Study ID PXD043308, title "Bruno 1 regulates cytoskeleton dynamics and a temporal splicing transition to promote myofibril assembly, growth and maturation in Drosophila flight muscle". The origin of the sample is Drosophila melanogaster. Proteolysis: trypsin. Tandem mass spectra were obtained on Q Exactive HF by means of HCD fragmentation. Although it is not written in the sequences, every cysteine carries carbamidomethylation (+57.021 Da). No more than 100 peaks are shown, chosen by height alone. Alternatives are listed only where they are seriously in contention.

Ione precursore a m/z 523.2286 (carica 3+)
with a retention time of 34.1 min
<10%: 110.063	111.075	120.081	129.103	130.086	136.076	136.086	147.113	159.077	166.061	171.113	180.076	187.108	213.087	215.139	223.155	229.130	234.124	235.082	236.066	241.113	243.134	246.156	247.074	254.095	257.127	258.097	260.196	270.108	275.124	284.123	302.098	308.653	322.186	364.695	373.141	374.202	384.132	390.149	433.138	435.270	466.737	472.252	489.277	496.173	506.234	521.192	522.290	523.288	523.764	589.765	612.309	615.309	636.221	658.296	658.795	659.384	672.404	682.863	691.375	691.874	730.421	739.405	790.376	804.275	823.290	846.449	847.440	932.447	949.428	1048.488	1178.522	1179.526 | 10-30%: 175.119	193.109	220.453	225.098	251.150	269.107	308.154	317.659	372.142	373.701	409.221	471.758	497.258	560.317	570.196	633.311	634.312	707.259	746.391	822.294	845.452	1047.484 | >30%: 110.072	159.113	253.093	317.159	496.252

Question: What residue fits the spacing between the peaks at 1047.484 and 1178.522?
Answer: The gap amounts to 131.038; the matching residue is methionine (M) at residue mass 131.040.

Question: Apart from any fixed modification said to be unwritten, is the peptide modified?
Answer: No reportable modification.

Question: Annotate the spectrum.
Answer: 110.072 is H immonium, 111.075 is H immonium iso1, 136.076 is Y immonium, 175.119 is y1, 223.155 is internal IH-28, 225.098 is a2, 229.130 is y2-17, 235.082 is b2-18, 241.113 is internal HM-28, 246.156 is y2, 247.074 is internal MD, 251.150 is internal IH, 253.093 is b2, 254.095 is b2 iso1, 269.107 is internal HM, 270.108 is internal HM iso1, 275.124 is internal HH, 302.098 is internal DAD, 308.154 is y5-18^2, 308.653 is y5-18^2 iso1, 317.159 is y5^2, 317.659 is y5^2 iso1, 364.695 is y6-18^2, 372.142 is b3-18, 373.701 is y6^2, 374.202 is y6^2 iso1, 384.132 is internal HMD, 390.149 is b3, 409.221 is y3, 433.138 is internal MDAD, 466.737 is y8^2, 496.252 is y4, 497.258 is y4 iso1, 521.192 is b4, 589.765 is y10^2, 615.309 is y5-18, 633.311 is y5, 634.312 is y5 iso1, 636.221 is b5, 658.296 is y11^2, 658.795 is y11^2 iso1, 707.259 is b6, 746.391 is y6, 804.275 is b7-18, 822.294 is b7, 823.290 is b7 iso1, 932.447 is y8, 1047.484 is y9, 1048.488 is y9 iso1, 1178.522 is y10, 1179.526 is y10 iso1

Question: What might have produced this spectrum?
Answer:
1. DHHMDADIHSYAR (0.99)

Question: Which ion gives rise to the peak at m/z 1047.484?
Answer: The m/z 1047.484 peak is y9, meaning the last 9 residues (DADIHSYAR), charge 1+.

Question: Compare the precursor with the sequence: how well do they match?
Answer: The theoretical m/z is 523.2284, which gives an error of +0.4 ppm.

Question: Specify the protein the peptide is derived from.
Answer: Titin (sls, Q9I7U4), residues 18102 to 18114.